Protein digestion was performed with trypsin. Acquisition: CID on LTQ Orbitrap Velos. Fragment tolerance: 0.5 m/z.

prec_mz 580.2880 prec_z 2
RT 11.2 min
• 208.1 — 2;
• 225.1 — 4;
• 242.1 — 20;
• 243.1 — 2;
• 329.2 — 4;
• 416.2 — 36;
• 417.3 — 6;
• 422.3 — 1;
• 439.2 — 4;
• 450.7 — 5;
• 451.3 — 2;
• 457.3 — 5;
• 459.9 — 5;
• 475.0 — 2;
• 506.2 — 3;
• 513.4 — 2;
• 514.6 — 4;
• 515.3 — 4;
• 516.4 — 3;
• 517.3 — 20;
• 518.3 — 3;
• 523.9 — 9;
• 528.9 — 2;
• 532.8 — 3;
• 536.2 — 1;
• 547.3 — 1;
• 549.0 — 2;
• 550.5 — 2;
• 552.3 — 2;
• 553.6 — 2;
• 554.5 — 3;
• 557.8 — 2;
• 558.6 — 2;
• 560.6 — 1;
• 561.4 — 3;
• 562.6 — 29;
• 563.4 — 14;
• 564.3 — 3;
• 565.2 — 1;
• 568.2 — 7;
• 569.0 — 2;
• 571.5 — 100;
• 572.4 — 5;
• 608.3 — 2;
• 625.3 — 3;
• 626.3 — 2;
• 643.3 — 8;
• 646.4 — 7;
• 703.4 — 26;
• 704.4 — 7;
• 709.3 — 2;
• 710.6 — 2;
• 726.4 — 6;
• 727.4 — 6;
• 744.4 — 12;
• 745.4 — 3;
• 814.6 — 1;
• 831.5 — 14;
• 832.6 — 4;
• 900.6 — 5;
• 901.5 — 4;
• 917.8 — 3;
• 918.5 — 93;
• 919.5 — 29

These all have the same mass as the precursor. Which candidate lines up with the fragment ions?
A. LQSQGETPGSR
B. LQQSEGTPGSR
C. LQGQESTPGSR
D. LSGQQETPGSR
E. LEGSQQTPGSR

Select A (LQSQGETPGSR). How many b and y ions match? 14 for A, 10 for B, 8 for C, 8 for D and 8 for E.

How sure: 0.99
Identified fragments: b2-NH3 225.1; b2 242.1; b3 329.2; y4 416.2; y4 iso1 417.3; b4 457.3; y9++ 459.9; y5 517.3; y5 iso1 518.3; y10++ 523.9; precursor-H2O++ 571.5; b6-H2O 625.3; b6 643.3; y6 646.4; y7 703.4; y7 iso1 704.4; b7-H2O 726.4; b7 744.4; b7 iso1 745.4; y8 831.5; y8 iso1 832.6; y9-H2O 900.6; y9 918.5; y9 iso1 919.5